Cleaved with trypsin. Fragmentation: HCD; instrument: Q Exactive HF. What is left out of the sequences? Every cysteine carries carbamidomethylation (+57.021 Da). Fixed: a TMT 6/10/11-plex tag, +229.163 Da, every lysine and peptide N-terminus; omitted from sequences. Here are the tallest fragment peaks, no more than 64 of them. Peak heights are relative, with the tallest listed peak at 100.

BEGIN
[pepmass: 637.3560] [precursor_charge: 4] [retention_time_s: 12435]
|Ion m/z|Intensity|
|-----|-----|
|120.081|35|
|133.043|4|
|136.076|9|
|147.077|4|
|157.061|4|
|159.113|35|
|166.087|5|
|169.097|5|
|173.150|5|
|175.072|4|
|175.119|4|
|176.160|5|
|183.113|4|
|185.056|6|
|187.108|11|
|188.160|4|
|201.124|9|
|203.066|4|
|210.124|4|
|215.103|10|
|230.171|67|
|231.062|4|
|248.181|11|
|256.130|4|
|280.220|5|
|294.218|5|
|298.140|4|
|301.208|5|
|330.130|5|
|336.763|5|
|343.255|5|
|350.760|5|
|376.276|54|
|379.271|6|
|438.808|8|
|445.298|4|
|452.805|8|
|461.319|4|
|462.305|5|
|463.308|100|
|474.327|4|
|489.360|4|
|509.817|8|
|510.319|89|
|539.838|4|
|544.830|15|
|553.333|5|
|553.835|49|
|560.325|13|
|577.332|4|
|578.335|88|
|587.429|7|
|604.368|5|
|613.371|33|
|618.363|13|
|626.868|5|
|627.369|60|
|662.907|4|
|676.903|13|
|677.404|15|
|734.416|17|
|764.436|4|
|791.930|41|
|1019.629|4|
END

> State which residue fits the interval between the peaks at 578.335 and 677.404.
Peak-to-peak difference 99.069; matches valine (V), residue mass 99.068.

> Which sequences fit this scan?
{"KIGFDSFVDDLSSVDSK": "very high, 99%"}

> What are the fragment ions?
120.081 -> imm(F); 147.077 -> int. SS-CO; 157.061 -> int. SS-H2O; 159.113 -> int. SV-CO; 169.097 -> int. SV-H2O; 175.072 -> int. SS; 183.113 -> int. LS-H2O; 185.056 -> int. DS-H2O; 187.108 -> int. SV; 201.124 -> int. LS; 203.066 -> int. DS; 215.103 -> int. VD; 230.171 -> tag ion; 231.062 -> int. DD; 294.218 -> b1(2+); 330.130 -> int. VDD; 350.760 -> b2(2+); 376.276 -> y1; 379.271 -> b3(2+); 445.298 -> y2-H2O; 452.805 -> b4(2+); 463.308 -> y2; 510.319 -> b5(2+); 544.830 -> b6-H2O(2+); 553.835 -> b6(2+); 560.325 -> y3-H2O; 578.335 -> y3; 587.429 -> b1; 618.363 -> b7-H2O(2+); 627.369 -> b7(2+); 676.903 -> b8(2+); 677.404 -> y4; 734.416 -> b9(2+); 764.436 -> y5; 791.930 -> b10(2+); 1019.629 -> b5

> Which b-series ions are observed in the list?
b1, b2, b3, b4, b5, b6, b7, b8, b9 and b10.

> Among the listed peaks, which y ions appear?
y1, y2, y3, y4 and y5.